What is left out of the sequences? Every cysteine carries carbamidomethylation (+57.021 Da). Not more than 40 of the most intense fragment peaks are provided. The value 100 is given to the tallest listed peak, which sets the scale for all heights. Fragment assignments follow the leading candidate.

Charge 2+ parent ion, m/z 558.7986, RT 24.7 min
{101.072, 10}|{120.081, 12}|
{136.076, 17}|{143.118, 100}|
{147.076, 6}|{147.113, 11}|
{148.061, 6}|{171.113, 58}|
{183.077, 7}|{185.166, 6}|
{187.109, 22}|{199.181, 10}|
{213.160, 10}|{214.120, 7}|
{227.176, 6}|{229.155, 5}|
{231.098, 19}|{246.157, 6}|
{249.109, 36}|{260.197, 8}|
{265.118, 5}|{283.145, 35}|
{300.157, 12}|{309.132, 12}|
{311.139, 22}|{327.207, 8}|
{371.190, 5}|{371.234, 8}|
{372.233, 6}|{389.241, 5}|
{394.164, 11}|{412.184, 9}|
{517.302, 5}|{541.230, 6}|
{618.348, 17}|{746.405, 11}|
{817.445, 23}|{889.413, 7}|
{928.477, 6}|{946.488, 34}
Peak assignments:
* 147.113 = y1
* 260.197 = y2
* 389.241 = y3
* 517.302 = y4
* 618.348 = y5
* 746.405 = y6
* 817.445 = y7
* 946.488 = y8
* 171.113 = b2
* 300.157 = b3
* 371.190 = b4
* 371.234 = y3-H2O
* 928.477 = y8-H2O
* 143.118 = a2
* 101.072 = Q immonium
Match: AVEAQTQELK (almost certain)
Mods: none | Chemical formula: C47H81N13O18 | Calculated monoisotopic mass: 1115.5823 Da | Backbone bonds with an ion: 8 of 9 | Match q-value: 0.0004

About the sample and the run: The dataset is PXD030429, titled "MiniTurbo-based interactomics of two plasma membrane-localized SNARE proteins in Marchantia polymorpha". The sample derives from Marchantia polymorpha. Streptavidin or Myc-Trap pulldown, on-bead trypsin digestion, stage-tip desalting; nanoLC C18 (EASY-nLC) coupled to Q Exactive (Plus), DDA Top10/Top15 HCD. Digestion: trypsin. Instrument and fragmentation method: Q Exactive, HCD.